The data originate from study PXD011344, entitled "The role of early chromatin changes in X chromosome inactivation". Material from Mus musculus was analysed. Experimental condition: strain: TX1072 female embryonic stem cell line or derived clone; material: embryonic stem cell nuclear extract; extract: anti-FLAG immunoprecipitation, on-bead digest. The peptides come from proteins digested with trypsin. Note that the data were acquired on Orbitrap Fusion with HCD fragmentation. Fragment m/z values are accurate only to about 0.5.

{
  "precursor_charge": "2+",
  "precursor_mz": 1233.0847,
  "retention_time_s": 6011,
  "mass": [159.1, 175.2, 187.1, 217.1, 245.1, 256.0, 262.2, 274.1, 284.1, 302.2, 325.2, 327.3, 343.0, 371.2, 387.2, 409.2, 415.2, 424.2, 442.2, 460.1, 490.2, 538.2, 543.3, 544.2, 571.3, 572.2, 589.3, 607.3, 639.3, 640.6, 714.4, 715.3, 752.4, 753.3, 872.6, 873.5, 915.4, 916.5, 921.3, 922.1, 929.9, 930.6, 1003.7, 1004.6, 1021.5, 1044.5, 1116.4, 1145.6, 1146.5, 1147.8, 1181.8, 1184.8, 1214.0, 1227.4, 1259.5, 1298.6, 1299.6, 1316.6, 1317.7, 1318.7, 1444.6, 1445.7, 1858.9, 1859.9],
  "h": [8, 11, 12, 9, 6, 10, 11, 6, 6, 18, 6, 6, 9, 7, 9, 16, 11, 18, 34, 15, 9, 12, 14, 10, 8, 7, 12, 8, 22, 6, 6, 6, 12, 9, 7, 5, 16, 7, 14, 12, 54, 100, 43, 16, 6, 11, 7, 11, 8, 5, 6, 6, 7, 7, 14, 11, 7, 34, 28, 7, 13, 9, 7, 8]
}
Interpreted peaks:
| m/z | ion |
|---|---|
| 175.2 | y(1) |
| 262.2 | y(2) |
| 409.2 | y(3) |
| 538.2 | y(4) |
| 639.3 | y(5) |
| 752.4 | y(6) |
| 915.4 | y(7) |
| 1044.5 | y(8) |
| 1145.6 | y(9) |
| 1259.5 | y(10) |
| 1316.6 | y(11) |
| 1444.6 | y(12) |
| 1858.9 | y(16) |
| 929.9 | y(16)++ |
| 1003.7 | y(17)++ |
| 187.1 | b(2) |
| 302.2 | b(3) |
| 460.1 | b(5) |
| 607.3 | b(6) |
| 1021.5 | b(10) |
| 245.1 | y(2)-NH3 |
| 1298.6 | y(11)-H2O |
| 872.6 | y(15)-H2O++ |
| 284.1 | b(3)-H2O |
| 371.2 | b(4)-H2O |
| 442.2 | b(5)-H2O |
| 589.3 | b(6)-H2O |
| 159.1 | a(2) |
| 274.1 | a(3) |
| 916.5 | y(7) 13C |
| 1146.5 | y(9) 13C |
| 1317.7 | y(11) 13C |
| 1445.7 | y(12) 13C |
| 1859.9 | y(16) 13C |
Likeliest peptide: SVDSAFPFGLQGNTEYLTEFSR
Confidence in the match: very strong, 99%
Other contenders: none close
Elemental formula: C111H161N27O37
Calculated mass: 2464.1547 Da
Share of listed intensity explained: 59%
Protein match: Cingulin-like protein 1 (Cgnl1, Q6AW69)
Residues: 389-410
Taxon: Mus musculus
Neutral mass: 2464.155 Da